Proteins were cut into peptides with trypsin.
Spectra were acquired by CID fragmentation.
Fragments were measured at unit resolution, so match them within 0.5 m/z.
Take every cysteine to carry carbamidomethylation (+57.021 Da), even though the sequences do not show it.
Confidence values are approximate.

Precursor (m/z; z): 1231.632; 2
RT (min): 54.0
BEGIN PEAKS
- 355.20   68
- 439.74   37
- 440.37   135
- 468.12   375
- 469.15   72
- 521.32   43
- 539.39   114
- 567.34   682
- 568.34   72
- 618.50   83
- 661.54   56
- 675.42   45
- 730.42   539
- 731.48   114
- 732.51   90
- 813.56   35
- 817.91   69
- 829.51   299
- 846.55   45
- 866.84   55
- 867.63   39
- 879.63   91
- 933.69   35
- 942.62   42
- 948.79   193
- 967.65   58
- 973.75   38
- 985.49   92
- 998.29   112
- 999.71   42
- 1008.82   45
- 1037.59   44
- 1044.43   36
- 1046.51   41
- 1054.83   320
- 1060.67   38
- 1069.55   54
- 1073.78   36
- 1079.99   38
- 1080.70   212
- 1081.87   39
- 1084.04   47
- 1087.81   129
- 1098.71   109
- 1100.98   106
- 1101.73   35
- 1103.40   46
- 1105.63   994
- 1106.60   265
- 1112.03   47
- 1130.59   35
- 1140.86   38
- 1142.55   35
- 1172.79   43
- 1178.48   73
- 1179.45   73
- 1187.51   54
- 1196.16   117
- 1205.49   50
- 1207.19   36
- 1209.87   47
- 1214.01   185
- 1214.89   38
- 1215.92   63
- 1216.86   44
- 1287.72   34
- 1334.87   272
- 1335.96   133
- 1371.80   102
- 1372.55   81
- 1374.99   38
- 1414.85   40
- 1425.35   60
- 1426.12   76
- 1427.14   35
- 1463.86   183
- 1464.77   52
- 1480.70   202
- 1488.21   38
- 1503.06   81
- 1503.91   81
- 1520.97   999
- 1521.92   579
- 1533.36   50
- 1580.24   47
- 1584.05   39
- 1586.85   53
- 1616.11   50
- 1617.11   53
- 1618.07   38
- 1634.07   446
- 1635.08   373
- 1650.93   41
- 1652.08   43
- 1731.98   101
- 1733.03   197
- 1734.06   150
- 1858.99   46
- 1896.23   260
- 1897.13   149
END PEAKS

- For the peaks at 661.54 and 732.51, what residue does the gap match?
  The match is alanine (A): gap 70.97, residue mass 71.04.

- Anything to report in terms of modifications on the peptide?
  Yes, it bears cyclisation to pyroglutamate on the N-terminus.

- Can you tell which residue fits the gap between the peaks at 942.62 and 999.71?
  A residue mass of 57.02, that of glycine (G), matches the observed gap of 57.09.

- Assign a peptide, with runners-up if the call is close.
    (-17.03)-QAGDLVYVIGETKPEFAGSELQK (confident, 99%)

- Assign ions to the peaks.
  1520.97 = y14; 1105.63 = y10; 567.34 = b6; 1521.92 = y14 isotope; 730.42 = b7; 1634.07 = y15; 468.12 = b5; 1635.08 = y15 isotope; 1054.83 = y19++; 829.51 = b8; 1334.87 = y12; 1106.60 = y10 isotope; 1896.23 = y17; 1733.03 = y16; 948.79 = y17++; 1463.86 = y13; 1734.06 = y16 isotope; 1897.13 = y17 isotope; 440.37 = a5; 1335.96 = y12 isotope; 731.48 = b7 isotope; 539.39 = a6; 998.29 = y18++; 879.63 = y8; 732.51 = y7; 1503.91 = y14-NH3; 469.15 = b5 isotope; 568.34 = b6 isotope; 355.20 = b4; 661.54 = y6; 1464.77 = y13 isotope; 1858.99 = b18; 999.71 = b10; 942.62 = b9; 1584.05 = b15; 1140.86 = y21++

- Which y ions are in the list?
  y6, y7, y8, y10, y12, y13, y14, y15, y16, y17, y18, y19 and y21.

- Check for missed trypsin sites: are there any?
  None.